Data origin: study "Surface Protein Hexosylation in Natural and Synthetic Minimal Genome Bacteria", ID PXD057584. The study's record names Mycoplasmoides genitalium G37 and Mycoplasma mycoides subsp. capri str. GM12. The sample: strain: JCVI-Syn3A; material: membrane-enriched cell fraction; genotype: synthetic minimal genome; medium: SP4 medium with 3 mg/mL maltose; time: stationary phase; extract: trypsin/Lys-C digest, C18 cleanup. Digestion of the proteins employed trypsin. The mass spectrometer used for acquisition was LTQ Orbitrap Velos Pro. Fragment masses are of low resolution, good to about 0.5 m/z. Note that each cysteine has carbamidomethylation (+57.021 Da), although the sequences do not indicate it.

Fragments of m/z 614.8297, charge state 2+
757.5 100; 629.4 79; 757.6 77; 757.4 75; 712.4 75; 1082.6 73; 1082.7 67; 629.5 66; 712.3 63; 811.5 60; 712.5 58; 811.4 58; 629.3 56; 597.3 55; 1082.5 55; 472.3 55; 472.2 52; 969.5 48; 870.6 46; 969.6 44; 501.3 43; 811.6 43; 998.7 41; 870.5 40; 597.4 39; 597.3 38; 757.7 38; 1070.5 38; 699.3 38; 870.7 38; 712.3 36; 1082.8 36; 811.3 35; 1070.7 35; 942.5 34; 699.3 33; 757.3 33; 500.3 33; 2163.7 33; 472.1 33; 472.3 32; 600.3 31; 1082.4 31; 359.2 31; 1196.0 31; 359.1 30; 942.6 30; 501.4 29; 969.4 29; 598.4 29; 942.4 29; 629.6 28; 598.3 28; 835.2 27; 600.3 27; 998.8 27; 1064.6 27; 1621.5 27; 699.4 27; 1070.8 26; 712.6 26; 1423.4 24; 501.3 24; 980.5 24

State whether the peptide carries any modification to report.
Negative.

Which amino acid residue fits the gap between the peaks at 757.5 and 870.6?
A difference of 113.1 is observed; it matches leucine or isoleucine (L/I), residue mass 113.1.

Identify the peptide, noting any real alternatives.
DDQLQQQILK, probability 99%

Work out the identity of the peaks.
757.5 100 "y6"; 629.4 79 "y5"; 757.6 77 "unknown"; 757.4 75 "unknown"; 712.4 75 "unknown"; 1082.6 73 "b9"; 1082.7 67 "unknown"; 629.5 66 "unknown"; 712.3 63 "unknown"; 811.5 60 "unknown"; 712.5 58 "unknown"; 811.4 58 "unknown"; 629.3 56 "unknown"; 597.3 55 "unknown"; 1082.5 55 "unknown"; 472.3 55 "b4"; 472.2 52 "unknown"; 969.5 48 "b8"; 870.6 46 "y7"; 969.6 44 "unknown"; 501.3 43 "y4"; 811.6 43 "unknown"; 998.7 41 "y8"; 870.5 40 "unknown"; 597.4 39 "unknown"; 597.3 38 "unknown"; 757.7 38 "unknown"; 1070.5 38 "unknown"; 699.3 38 "unknown"; 870.7 38 "unknown"; 712.3 36 "unknown"; 1082.8 36 "unknown"; 811.3 35 "unknown"; 1070.7 35 "unknown"; 942.5 34 "unknown"; 699.3 33 "unknown"; 757.3 33 "unknown"; 500.3 33 "y8++"; 2163.7 33 "unknown"; 472.1 33 "unknown"; 472.3 32 "unknown"; 600.3 31 "b5"; 1082.4 31 "unknown"; 359.2 31 "b3"; 1196.0 31 "unknown"; 359.1 30 "unknown"; 942.6 30 "unknown"; 501.4 29 "unknown"; 969.4 29 "unknown"; 598.4 29 "unknown"; 942.4 29 "unknown"; 629.6 28 "unknown"; 598.3 28 "unknown"; 835.2 27 "unknown"; 600.3 27 "unknown"; 998.8 27 "unknown"; 1064.6 27 "b9-H2O"; 1621.5 27 "unknown"; 699.4 27 "unknown"; 1070.8 26 "unknown"; 712.6 26 "unknown"; 1423.4 24 "unknown"; 501.3 24 "unknown"; 980.5 24 "unknown"

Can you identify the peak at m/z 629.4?
The annotation at m/z 629.4 is y5, which stands for the last 5 residues (QQILK), charge 1+.

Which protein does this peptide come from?
ATP synthase subunit alpha (atpA, Q6MS92, Mycoplasma mycoides), residues 484 to 493.

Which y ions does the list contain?
y4, y5, y6, y7 and y8.